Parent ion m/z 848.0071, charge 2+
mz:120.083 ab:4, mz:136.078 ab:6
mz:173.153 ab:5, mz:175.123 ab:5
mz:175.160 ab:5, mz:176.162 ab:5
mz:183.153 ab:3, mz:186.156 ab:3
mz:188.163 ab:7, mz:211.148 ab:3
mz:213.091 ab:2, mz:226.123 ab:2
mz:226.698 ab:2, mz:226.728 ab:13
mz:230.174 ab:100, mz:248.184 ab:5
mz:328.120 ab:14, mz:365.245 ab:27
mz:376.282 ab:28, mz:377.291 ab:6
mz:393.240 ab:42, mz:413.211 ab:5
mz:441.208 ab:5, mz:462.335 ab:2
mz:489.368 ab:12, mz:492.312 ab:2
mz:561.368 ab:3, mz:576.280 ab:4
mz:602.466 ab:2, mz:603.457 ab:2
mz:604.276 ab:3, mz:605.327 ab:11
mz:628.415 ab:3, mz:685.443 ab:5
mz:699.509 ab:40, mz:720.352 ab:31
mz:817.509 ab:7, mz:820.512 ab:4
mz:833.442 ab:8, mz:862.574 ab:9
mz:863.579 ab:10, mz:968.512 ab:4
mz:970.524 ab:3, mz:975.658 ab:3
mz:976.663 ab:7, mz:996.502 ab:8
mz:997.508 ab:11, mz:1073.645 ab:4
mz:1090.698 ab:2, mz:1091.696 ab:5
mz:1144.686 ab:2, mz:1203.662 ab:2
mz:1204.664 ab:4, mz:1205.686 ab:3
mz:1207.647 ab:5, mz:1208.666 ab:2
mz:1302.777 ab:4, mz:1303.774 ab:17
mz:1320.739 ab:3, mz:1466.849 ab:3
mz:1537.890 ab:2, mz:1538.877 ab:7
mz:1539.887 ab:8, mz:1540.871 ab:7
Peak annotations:
m/z 376.282: y1
m/z 489.368: y2
m/z 699.509: y4
m/z 862.574: y5
m/z 975.658: y6
m/z 1090.698: y7
m/z 1302.777: y9
m/z 393.240: b1
m/z 605.327: b3
m/z 720.352: b4
m/z 833.442: b5
m/z 996.502: b6
m/z 365.245: a1
m/z 968.512: a6
m/z 183.153: internal PL-28
m/z 211.148: internal PL
m/z 213.091: internal PD
m/z 328.120: internal PDD
m/z 441.208: internal PDDI
m/z 604.276: internal PDDIY
m/z 136.078: imm. Y
m/z 230.174: tag ion
m/z 377.291: y1 isotope
Interpretation: [TMT6plex]-YPDDIYPLLK[TMT6plex] (99%)
Elemental formula: C76[13C]8H129N13[15N]2O21 | Calculated mass: 1693.9697 Da | Precursor error: +17.7 ppm | Matched intensity: 65% | Cleavages seen: 7 of 9

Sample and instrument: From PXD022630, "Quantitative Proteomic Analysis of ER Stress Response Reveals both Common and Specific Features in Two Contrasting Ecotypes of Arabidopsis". Biological source: Arabidopsis thaliana. Conditions of this sample: material: whole seedlings. Digestion: trypsin. MS2 spectra: HCD, acquired on Q Exactive.